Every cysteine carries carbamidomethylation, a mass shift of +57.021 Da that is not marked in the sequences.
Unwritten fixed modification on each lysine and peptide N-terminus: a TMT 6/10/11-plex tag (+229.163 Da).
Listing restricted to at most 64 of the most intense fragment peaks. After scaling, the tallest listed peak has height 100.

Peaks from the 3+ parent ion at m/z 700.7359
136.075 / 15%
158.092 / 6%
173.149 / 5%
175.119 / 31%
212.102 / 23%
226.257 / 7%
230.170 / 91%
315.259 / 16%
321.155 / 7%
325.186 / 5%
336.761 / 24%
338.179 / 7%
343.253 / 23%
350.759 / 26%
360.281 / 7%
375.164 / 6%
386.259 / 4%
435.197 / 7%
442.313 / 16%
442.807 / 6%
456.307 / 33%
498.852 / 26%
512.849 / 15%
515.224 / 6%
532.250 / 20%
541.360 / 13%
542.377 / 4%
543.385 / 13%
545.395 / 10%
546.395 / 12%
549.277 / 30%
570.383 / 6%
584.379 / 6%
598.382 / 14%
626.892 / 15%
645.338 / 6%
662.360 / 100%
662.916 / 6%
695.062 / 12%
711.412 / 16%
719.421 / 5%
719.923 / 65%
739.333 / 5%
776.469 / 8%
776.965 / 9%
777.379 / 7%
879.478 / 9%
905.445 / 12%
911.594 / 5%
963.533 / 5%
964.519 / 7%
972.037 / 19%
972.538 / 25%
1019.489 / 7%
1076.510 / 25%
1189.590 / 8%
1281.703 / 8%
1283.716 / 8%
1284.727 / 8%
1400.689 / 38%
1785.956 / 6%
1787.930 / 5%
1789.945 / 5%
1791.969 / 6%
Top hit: LKPNLGNGADLPNYR
Confidence: very strong
Mods: only the fixed ones
Chemical formula: C88[13C]8H156N24[15N]2O26
Error: -1.6 ppm
Bonds covered: 11 of 14
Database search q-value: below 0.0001
Protein: Nuclear migration protein nudC (NUDC, Q9Y266)
Residues: 159-173
Protein's organism: Homo sapiens
Residues whose order the peaks leave open: P3-N4, A9-D10, P12-N13
Peak identities:
175.119,y1
338.179,y2
549.277,y4
662.360,y5
905.445,y8
1019.489,y9
1076.510,y10
1189.590,y11
1400.689,y13
879.478,y14++
343.253,b1
350.759,b2++
456.307,b4++
512.849,b5++
541.360,b6++
598.382,b7++
626.892,b8++
719.923,b10++
776.469,b11++
158.092,y1-NH3
321.155,y2-NH3
435.197,y3-NH3
532.250,y4-NH3
645.338,y5-NH3
711.412,b10-NH3++
315.259,a1
695.062,precursor-NH3+++
212.102,int(PN)
325.186,int(PNL)
375.164,int(PNY)
136.075,immonium Y
230.170,whole tag
776.965,b11++ M+1

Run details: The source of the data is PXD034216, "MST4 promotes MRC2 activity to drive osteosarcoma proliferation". Sample species: Homo sapiens. Digestion protease: trypsin. Fragmentation by HCD; spectra measured on Orbitrap Fusion.